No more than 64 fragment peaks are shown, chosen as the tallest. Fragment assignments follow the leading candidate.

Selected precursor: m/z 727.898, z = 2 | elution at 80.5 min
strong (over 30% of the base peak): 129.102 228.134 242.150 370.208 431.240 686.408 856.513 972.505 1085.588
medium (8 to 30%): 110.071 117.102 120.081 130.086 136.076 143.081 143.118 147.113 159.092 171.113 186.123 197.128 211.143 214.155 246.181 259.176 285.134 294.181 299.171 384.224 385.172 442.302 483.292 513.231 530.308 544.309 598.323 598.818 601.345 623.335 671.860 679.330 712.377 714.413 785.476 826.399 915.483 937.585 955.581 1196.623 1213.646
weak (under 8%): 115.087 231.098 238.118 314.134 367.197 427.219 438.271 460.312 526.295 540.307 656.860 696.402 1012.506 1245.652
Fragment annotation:
* 147.113 = y1
* 294.181 = y2
* 431.240 = y3
* 530.308 = y4
* 601.345 = y5
* 915.483 = y7
* 972.505 = y8
* 1085.588 = y9
* 1213.646 = y10
* 656.860 = y11++
* 143.081 = b2
* 242.150 = b3
* 370.208 = b4
* 483.292 = b5
* 129.102 = y1-H2O
* 130.086 = y1-NH3
* 712.377 = y6-NH3
* 1196.623 = y10-NH3
* 598.818 = y10-NH3++
* 115.087 = a2
* 214.155 = a3
* 143.118 = AV-CO internal
* 171.113 = AV internal
* 228.134 = VQ internal
* 285.134 = HF internal
* 299.171 = AVQ internal
* 110.071 = H immonium
* 120.081 = F immonium
* 159.092 = W immonium
Candidate: AAVQLGWQAVHFK
Reliability: 99%
Other possibilities: n/a
Explained intensity: 60% | Bonds covered: 10 of 12 | Source protein: Haloacid dehalogenase-like hydrolase (A0A0F7SUF8) | Species: Phaffia rhodozyma | Neutral mass: 1453.781 Da

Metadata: Organism(s): Phaffia rhodozyma. The peptides come from proteins digested with trypsin. Note that the data were acquired on Q Exactive HF-X with HCD fragmentation.